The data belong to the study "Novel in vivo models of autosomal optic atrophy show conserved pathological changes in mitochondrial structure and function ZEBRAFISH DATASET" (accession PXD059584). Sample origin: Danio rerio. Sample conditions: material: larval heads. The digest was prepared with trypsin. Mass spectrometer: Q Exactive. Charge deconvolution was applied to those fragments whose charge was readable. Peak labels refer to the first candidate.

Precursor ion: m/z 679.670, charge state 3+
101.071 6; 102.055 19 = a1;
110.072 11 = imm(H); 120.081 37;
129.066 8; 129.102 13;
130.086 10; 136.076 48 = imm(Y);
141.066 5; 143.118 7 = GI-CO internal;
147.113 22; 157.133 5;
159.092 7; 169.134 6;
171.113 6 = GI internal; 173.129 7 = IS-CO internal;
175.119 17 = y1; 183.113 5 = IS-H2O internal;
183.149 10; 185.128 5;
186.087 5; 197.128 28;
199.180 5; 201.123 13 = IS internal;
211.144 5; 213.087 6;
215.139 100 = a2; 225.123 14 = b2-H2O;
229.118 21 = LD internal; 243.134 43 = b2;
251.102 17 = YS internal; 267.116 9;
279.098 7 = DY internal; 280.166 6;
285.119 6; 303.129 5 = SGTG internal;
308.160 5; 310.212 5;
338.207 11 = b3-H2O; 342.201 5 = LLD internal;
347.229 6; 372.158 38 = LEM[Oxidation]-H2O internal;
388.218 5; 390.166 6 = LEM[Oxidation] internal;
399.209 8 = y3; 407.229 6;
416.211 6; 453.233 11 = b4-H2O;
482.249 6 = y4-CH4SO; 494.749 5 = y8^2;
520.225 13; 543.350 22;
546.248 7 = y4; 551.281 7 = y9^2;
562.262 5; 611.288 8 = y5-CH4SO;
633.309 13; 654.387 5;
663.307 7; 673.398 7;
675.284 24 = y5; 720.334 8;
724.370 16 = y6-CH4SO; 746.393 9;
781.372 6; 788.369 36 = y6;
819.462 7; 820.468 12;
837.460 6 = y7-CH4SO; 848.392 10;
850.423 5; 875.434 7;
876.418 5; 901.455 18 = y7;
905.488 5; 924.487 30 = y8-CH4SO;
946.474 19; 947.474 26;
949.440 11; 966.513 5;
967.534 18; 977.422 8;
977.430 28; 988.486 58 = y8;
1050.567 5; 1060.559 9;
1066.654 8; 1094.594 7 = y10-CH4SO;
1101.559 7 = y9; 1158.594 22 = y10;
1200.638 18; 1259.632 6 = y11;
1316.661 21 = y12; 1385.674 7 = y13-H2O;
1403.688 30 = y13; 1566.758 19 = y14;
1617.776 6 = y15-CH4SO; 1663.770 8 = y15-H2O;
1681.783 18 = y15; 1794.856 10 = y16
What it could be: {"ELLDYSGTGISILEM[Oxidation]SHR": 0.99}
Molecular formula: C87H141N23O31S
Intensity explained: 60%
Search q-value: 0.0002
Source protein: Phosphoserine aminotransferase (psat1, Q803I7)
Protein's organism: Danio rerio
Measured neutral mass: 2035.988 Da
Stretches of unproven order: E1-L2, S16-H17